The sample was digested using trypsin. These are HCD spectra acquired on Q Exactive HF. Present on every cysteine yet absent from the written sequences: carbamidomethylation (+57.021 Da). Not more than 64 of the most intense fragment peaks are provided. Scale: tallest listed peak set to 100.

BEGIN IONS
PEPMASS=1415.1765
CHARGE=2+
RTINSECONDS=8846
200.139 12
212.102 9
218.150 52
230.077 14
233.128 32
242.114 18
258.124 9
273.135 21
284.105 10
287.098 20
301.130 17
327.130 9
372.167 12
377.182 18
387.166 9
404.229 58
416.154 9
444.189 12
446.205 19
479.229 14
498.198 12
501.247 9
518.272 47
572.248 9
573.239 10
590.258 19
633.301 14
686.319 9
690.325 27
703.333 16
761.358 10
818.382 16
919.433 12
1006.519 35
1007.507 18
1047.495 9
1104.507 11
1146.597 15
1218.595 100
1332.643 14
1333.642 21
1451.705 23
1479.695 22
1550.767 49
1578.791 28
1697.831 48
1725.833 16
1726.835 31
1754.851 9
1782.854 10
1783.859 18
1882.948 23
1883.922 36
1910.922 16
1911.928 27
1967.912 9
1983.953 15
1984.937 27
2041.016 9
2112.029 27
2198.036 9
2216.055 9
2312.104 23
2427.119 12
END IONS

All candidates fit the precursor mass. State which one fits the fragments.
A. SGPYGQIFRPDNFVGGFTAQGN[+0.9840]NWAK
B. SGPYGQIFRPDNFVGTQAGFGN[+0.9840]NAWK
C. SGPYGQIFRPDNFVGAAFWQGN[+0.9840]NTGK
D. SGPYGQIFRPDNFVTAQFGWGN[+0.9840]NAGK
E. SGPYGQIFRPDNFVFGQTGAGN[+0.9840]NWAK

Option: E; peptide: SGPYGQIFRPDNFVFGQTGAGN[+0.9840]NWAK.

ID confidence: very high, 98%
Annotated peaks: {"y2-H2O": 200.139, "y2": 218.150, "int DN": 230.077, "b3": 242.114, "int WA": 258.124, "int NW-CO": 273.135, "int GN[+0.9840]N": 287.098, "int NW": 301.130, "int PDN": 327.130, "int NWA": 372.167, "b4-H2O": 387.166, "y3": 404.229, "int N[+0.9840]NW": 416.154, "b5-H2O": 444.189, "int PYGQ": 446.205, "y4-NH3": 501.247, "y4": 518.272, "b6-H2O": 572.248, "b6-NH3": 573.239, "b6": 590.258, "y5": 633.301, "b7-NH3": 686.319, "y6": 690.325, "b7": 703.333, "y7": 761.358, "y8": 818.382, "y9": 919.433, "b9": 1006.519, "y10": 1047.495, "y11": 1104.507, "b11": 1218.595, "b12": 1332.643, "y13-NH3": 1333.642, "a13": 1451.705, "b13": 1479.695, "b14": 1578.791, "b15": 1725.833, "b15 iso1": 1726.835, "b16": 1782.854, "b16 iso1": 1783.859, "b17": 1910.922, "b17 iso1": 1911.928, "b22": 2312.104}